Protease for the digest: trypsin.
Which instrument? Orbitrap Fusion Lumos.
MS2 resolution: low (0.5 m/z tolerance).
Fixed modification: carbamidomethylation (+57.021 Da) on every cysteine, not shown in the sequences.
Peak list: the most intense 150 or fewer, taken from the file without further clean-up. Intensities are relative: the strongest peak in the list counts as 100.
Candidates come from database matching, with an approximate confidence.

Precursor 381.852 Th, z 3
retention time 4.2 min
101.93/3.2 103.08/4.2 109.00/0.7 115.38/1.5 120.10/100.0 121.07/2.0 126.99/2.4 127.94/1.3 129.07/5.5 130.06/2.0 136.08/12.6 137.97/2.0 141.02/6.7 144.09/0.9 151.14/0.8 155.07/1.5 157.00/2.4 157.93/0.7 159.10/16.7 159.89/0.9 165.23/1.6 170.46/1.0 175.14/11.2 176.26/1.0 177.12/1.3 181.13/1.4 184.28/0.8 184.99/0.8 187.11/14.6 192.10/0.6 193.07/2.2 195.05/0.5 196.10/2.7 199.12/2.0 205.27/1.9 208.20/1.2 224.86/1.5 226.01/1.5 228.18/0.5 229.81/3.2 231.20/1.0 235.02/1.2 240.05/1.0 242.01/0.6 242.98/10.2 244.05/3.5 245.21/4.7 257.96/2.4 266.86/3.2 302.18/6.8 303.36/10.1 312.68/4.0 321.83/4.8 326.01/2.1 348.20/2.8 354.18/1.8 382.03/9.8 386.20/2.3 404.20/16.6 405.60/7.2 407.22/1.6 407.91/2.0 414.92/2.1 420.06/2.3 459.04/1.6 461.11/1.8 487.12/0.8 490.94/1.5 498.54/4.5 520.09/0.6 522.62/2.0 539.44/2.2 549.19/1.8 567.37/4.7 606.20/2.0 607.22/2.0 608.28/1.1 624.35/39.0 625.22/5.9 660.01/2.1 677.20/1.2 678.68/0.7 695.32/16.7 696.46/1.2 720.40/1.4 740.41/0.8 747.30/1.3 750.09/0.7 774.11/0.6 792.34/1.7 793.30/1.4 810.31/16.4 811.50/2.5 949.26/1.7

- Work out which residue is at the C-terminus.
  Arginine (R).

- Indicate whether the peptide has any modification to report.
  Nope.

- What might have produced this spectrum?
  FGEDAGYTKR
Match probability: 0.99

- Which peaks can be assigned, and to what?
  y1 at 175.14, y2 at 303.36, y3 at 404.20, y4 at 567.37, y5 at 624.35, y5^2 at 312.68, y6 at 695.32, y6^2 at 348.20, y7 at 810.31, y3-H2O at 386.20, b2-H2O at 187.11, immonium F at 120.10, immonium Y at 136.08, y5+i at 625.22, y6+i at 696.46, y7+i at 811.50

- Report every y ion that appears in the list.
  y1, y2, y3, y4, y5, y6 and y7.